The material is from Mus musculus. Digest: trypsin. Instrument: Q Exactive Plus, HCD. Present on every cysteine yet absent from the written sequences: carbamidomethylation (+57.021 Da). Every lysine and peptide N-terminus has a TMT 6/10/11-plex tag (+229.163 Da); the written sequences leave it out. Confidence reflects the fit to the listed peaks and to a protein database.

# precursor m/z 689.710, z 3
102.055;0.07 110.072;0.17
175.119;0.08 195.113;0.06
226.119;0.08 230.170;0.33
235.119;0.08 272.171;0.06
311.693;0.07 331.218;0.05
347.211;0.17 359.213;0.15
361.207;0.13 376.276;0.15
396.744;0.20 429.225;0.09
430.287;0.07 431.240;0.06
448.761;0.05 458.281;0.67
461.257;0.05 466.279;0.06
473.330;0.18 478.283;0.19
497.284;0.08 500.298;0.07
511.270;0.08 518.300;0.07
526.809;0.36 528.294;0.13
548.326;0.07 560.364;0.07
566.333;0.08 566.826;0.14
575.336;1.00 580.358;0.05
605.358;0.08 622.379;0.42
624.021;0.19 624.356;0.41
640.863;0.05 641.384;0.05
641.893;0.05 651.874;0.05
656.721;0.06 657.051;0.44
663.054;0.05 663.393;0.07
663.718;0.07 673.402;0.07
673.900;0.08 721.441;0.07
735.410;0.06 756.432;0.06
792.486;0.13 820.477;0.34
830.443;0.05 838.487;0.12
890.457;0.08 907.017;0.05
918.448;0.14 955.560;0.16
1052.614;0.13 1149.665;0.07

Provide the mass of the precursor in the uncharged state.
The neutral mass is 2066.108 Da, from (m/z − 1.00728) × 3.

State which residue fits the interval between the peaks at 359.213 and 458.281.
Taking the difference yields 99.068, in agreement with valine (V), residue mass 99.068.

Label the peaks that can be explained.
102.06,imm(E)
110.07,imm(H)
175.12,y1
195.11,int(PP)
230.17,cleaved tag
235.12,int(PH)
272.17,y2
311.69,y5++
331.22,a1
359.21,b1
429.23,int(PPPH)
430.29,a2
431.24,int(PPHV)
458.28,b2
478.28,y8++
518.30,y9-NH3++
526.81,y9++
528.29,int(PPPHV)
566.83,y10-NH3++
575.34,y10++
605.36,y5-NH3
622.38,y5
624.36,b4-H3PO4
657.05,precursor-H3PO4+++
673.40,y12++
673.90,y12++ M+1
721.44,y6
756.43,y14-H3PO4++
820.48,b6-H3PO4
890.46,a6
918.45,b6
955.56,y8
1052.61,y9
1149.67,y10

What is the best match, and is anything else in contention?
- EVPS[Phospho]PVPPPHVPPRPR - near certain, 99%

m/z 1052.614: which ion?
The peak at m/z 1052.614 is assigned to y9, which represents the last 9 residues (PPHVPPRPR), charge 1+.

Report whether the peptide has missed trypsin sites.
Missed sites: 0.